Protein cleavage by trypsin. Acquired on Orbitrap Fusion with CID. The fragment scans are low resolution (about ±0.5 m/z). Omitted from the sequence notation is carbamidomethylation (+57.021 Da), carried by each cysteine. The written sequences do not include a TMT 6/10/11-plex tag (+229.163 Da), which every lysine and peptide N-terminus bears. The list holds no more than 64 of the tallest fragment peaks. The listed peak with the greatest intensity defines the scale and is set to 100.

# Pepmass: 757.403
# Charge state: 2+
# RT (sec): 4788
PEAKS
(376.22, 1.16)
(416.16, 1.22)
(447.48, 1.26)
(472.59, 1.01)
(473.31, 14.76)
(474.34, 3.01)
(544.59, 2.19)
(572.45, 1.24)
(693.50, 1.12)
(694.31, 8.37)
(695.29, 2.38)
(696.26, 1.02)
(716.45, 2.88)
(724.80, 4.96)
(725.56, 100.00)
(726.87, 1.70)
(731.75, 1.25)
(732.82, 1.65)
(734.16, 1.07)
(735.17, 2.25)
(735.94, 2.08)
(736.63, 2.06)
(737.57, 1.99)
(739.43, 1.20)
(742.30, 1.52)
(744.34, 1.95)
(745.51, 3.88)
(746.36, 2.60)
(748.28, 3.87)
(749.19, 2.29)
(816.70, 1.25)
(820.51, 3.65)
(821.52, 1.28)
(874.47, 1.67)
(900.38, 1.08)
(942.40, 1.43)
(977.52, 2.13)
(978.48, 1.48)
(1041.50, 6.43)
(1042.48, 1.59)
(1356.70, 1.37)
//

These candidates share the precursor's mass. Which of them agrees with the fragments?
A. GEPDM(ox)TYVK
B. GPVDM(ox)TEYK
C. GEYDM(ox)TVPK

Candidate C: GEYDM(ox)TVPK. b and y ion matches: 3 for A, 2 for B and 8 for C.

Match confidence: near certain
Matched peaks: 473.31 [y_2], 694.31 [b_4], 1041.50 [b_7], 748.28 [parent-H2O++], 820.51 [y_5], 474.34 [y_2 M+1], 695.29 [b_4 M+1], 1042.48 [b_7 M+1], 821.52 [y_5 M+1]